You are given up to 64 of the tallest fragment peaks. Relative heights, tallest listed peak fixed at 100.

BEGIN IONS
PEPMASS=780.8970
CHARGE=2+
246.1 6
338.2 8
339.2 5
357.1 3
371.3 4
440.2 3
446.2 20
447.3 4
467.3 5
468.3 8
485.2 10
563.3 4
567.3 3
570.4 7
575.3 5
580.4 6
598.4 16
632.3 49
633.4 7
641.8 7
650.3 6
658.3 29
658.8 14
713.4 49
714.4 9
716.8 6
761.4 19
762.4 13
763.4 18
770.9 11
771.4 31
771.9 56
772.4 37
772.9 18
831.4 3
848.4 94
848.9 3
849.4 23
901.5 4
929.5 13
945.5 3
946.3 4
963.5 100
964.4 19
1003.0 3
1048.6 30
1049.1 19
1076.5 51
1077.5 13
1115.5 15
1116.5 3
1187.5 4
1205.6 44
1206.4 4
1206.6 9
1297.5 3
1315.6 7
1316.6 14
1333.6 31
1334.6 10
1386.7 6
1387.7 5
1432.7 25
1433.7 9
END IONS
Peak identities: 246.1 y2 | 338.2 b3-H2O | 446.2 y4 | 447.3 y4 13C | 467.3 b4-H2O | 468.3 b4-NH3 | 485.2 b4 | 570.4 a5 | 575.3 y5 | 580.4 b5-H2O | 598.4 b5 | 632.3 y6 | 633.4 y6 13C | 658.3 b12^2 or y12-H2O^2 | 713.4 b6 | 714.4 b6 13C | 716.8 y13^2 | 761.4 y7 | 771.9 precursor-H2O^2 | 831.4 y8-NH3 | 848.4 y8 | 901.5 a8 | 929.5 b8 | 945.5 y9-H2O | 963.5 y9 | 964.4 y9 13C | 1076.5 y10 | 1077.5 y10 13C | 1115.5 b10 | 1116.5 b10 13C | 1187.5 y11-H2O | 1205.6 y11 | 1206.4 y11 13C | 1316.6 y12-NH3 | 1333.6 y12 | 1334.6 y12 13C | 1386.7 b13 | 1387.7 b13 13C | 1432.7 y13 | 1433.7 y13 13C
Putative peptide: KVQELDSEGESLAR (near certain, 99%)
Theoretical neutral mass: 1559.7791 Da
Precursor mass error: +0.2 ppm
Intensity explained: 74%
Bonds covered: 12 of 13
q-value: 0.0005
Neutral mass: 1559.779 Da
Order taken from the database: S11-L12

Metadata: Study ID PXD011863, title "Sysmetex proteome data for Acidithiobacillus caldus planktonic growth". The sample is from Acidithiobacillus caldus. Part of a biomining project studying planktonic and mineral-attached (biofilm) cells of acidophilic bacteria during chalcopyrite bioleaching, alone or in combinations and inoculation orders. This dataset holds proteomes of planktonic Acidithiobacillus caldus cells. Sample conditions: material: planktonic cells. Protease for the digest: trypsin. Instrument for these spectra: LTQ Orbitrap Elite. Fragment tolerance: 0.5 m/z.